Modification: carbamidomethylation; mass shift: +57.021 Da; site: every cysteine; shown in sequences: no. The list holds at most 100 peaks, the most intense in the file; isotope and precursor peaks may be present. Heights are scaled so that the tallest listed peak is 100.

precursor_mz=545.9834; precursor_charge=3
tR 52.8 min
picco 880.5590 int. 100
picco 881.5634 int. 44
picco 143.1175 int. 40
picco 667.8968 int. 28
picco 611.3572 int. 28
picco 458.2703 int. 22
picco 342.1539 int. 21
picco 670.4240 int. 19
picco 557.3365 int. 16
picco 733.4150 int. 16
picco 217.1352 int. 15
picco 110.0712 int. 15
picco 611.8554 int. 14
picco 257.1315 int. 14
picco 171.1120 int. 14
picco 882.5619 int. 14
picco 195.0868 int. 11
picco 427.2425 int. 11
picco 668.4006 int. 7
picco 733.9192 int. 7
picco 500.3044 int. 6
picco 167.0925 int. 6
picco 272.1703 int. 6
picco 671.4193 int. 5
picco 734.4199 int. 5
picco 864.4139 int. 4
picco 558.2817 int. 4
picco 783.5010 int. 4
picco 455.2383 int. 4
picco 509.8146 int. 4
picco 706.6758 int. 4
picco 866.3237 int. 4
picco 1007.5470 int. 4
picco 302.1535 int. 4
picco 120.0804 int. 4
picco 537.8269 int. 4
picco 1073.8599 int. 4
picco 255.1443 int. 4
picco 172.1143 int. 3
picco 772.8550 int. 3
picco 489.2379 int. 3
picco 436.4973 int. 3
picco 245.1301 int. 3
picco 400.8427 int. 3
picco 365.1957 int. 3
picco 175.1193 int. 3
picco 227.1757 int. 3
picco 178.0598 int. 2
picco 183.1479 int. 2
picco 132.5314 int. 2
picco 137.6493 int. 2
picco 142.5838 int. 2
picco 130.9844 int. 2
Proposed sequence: GLMLFGHPLLVSVPR
Confidence: 0.99
Runners-up: nothing close
Chemical formula: C77H126N20O17S | Precursor mass error: -2.9 ppm | Intensity explained: 85% | Source protein: Ubiquitin carboxyl-terminal hydrolase 11 (USP11, P51784) | Protein positions: 609-623 | Observed mass: 1634.928 Da | Order not fixed by the main ion series: G1-L2, G6-H7, S12-V13
Explained peaks: 175.1193 -> y1; 272.1703 -> y2; 458.2703 -> y4; 557.3365 -> y5; 670.4240 -> y6; 783.5010 -> y7; 880.5590 -> y8; 537.8269 -> y10^2; 611.3572 -> y11^2; 667.8968 -> y12^2; 733.4150 -> y13^2; 171.1120 -> b2; 302.1535 -> b3; 255.1443 -> y2-17; 500.3044 -> y9-18^2; 143.1175 -> a2; 167.0925 -> internal-GH-28; 195.0868 -> internal-GH; 217.1352 -> internal-LM-28; 227.1757 -> internal-LL; 245.1301 -> internal-LM; 342.1539 -> internal-FGH; 455.2383 -> internal-LFGH; 110.0712 -> imm(H); 120.0804 -> imm(F); 172.1143 -> b2+i; 611.8554 -> y11^2+i; 668.4006 -> y12^2+i; 733.9192 -> y13^2+i; 734.4199 -> y13^2+2i; 881.5634 -> y8+i; 882.5619 -> y8+2i

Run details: Taxonomy: Homo sapiens. Spectra were acquired by HCD fragmentation.